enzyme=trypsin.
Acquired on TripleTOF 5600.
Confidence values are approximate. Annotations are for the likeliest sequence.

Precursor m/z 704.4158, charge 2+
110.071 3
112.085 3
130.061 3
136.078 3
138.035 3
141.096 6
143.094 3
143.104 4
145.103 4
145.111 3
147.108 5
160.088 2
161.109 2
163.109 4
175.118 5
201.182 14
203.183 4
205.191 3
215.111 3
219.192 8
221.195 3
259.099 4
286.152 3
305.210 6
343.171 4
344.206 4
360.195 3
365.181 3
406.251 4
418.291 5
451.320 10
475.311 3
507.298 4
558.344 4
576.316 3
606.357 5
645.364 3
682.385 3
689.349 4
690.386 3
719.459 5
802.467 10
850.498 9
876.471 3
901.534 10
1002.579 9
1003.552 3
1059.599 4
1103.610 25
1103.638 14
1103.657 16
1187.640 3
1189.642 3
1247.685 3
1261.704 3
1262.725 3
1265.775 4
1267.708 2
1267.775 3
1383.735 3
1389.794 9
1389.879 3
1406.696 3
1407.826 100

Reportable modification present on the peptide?
Yes, the peptide bears an iTRAQ 8-plex tag on the N-terminus.

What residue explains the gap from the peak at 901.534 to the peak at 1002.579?
Gap of 101.045 observed, consistent with residue mass 101.048 for threonine (T).

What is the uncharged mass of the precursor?
1406.817 Da, found by subtracting 1.00728 from the m/z and multiplying the difference by 2.

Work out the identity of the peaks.
Imm-R-NH3: 112.085
y1: 175.118
y2-NH3: 215.111
y3-NH3: 286.152
cleaved tag: 305.210
y4-NH3: 343.171
y4: 360.195
b2: 507.298
y6: 558.344
b4: 719.459
y8: 802.467
b5: 850.498
y9: 901.534
y10: 1002.579
precursor: 1407.826

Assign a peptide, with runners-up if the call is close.
(+304.21)-TTVLMVVGAGR - 0.99